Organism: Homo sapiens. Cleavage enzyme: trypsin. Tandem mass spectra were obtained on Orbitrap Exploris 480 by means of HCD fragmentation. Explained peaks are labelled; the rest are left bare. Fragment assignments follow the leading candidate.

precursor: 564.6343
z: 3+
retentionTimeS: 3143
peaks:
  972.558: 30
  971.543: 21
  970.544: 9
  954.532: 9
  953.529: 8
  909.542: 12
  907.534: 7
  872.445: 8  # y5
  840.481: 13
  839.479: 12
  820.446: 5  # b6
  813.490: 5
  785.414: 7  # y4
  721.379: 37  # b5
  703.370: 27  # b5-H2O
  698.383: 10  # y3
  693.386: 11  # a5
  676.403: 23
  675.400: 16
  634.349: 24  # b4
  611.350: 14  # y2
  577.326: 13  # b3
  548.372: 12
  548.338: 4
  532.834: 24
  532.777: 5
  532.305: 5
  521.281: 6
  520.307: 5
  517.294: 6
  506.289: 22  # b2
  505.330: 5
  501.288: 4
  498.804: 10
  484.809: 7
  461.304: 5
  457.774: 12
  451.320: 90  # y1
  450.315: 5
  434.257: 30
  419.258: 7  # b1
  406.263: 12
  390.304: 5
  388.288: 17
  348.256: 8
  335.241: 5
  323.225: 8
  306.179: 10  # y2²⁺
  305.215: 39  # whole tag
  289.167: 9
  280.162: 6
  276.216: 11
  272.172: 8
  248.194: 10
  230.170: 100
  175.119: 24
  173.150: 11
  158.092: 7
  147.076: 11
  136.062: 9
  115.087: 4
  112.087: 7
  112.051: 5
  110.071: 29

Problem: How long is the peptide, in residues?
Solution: Residues: 11.

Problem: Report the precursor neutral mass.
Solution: The value is 1690.881 Da, the product of (m/z − 1.00728) and 3.

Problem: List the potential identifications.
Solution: (tmtpro)-NSAGSVSSSC(cam)K(tmtpro) (99%)

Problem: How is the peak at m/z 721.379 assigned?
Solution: m/z: 721.379 | Ion: b5 | Description: the first 5 residues (NSAGS), charge 1+